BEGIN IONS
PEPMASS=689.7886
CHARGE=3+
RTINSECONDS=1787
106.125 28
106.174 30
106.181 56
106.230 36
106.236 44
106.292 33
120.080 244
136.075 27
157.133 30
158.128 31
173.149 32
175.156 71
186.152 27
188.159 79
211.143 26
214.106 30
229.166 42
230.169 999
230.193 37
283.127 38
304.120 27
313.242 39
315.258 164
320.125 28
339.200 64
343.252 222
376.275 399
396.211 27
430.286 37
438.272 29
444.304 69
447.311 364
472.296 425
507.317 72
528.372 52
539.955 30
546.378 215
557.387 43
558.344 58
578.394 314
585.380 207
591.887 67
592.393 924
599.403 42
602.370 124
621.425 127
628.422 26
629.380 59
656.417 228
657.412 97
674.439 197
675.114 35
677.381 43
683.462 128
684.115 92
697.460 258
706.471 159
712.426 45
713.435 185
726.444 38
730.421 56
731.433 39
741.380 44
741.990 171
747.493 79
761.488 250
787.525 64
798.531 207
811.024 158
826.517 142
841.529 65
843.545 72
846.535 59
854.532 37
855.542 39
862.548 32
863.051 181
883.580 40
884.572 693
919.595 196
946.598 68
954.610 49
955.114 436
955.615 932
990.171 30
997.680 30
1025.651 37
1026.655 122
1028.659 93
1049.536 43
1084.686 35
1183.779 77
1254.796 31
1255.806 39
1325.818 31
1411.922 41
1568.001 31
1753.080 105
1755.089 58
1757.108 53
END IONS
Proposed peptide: (tmt)-LELAGLK(tmt)PLQVAK(tmt)
ID confidence: almost certain
Other possibilities: none found
Chemical formula: C88[13C]12H174N19[15N]3O23
Intensity explained: 61%
Backbone bonds with an ion: 12 of 12
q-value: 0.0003
Protein's organism: Gallus gallus
Observed mass: 2066.344 Da
Order not shown by the fragments: none
Peak annotations: y1 at 376.275, y2 at 447.311, y3 at 546.378, y4 at 674.439, y5 at 787.525, y6 at 884.572, y7^2 at 621.425, y9 at 1411.922, y9^2 at 706.471, y10^2 at 741.990, y11^2 at 798.531, y12^2 at 863.051, b1 at 343.252, b2 at 472.296, b3 at 585.380, b4 at 656.417, b5 at 713.435, b6 at 826.517, b7 at 1183.779, b7^2 at 592.393, b9^2 at 697.460, b10^2 at 761.488, b11^2 at 811.024, b12^2 at 846.535, y2-17 at 430.286, y3-18 at 528.372, y4-17 at 657.412, y12-17^2 at 854.532, a1 at 315.258, a2 at 444.304, a3 at 557.387, a4 at 628.422, parent-17^3 at 684.115, internal PL at 211.143, internal PLQ at 339.200, internal PLQV at 438.272, internal AGLK(tmt) at 599.403, whole tag at 230.169

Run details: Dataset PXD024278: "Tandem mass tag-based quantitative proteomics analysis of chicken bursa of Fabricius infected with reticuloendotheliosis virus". The biological material was derived from Gallus gallus. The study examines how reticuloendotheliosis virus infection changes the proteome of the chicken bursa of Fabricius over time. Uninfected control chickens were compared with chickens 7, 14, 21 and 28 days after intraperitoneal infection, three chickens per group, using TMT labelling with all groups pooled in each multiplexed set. Sample conditions: strain: specific-pathogen-free chicken; material: bursa of Fabricius; fraction: 5. The protein sample was treated with trypsin for digestion. The measurements used Q Exactive Plus as the mass spectrometer and HCD for fragmentation.